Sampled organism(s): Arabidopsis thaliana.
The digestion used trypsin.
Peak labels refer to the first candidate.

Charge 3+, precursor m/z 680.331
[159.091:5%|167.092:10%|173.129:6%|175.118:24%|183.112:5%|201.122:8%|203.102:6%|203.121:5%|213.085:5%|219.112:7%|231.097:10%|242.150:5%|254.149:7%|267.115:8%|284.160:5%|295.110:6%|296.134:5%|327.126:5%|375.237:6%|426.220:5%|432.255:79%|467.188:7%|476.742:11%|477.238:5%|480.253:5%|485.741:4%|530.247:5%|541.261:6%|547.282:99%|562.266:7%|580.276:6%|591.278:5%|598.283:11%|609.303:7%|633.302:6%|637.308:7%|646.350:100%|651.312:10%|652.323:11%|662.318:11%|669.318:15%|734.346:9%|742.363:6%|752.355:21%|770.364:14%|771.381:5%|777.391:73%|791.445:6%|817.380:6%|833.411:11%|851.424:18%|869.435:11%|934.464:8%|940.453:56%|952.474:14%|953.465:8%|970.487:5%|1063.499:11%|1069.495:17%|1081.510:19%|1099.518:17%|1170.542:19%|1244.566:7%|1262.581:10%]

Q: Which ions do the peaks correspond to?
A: 175.118 [y1], 375.237 [y3], 432.255 [y4], 547.282 [y5], 646.350 [y6], 777.391 [y7], 940.453 [y8], 1069.495 [y9], 1170.542 [y10], 327.126 [b4], 598.283 [b7], 669.318 [b8], 770.364 [b9], 869.435 [b10], 970.487 [b11], 1099.518 [b12], 1262.581 [b13], 953.465 [y19-H2O++], 467.188 [b6-H2O], 580.276 [b7-H2O], 651.312 [b8-H2O], 752.355 [b9-H2O], 851.424 [b10-H2O], 952.474 [b11-H2O], 1081.510 [b12-H2O], 1244.566 [b13-H2O], 173.129 [internal TV-CO], 183.112 [internal TV-H2O], 201.122 [internal TV], 203.102 [internal TE-CO], 213.085 [internal TE-H2O], 231.097 [internal TE], 267.115 [internal YM-CO], 295.110 [internal YM]

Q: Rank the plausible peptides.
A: DGPGGTLATVTEYMVDGSLR (prob. 0.99)

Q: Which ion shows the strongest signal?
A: It is y6 at m/z 646.350: the last 6 residues (VDGSLR), charge 1+.

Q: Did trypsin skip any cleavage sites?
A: None.

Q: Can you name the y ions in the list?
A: y1, y3, y4, y5, y6, y7, y8, y9 and y10.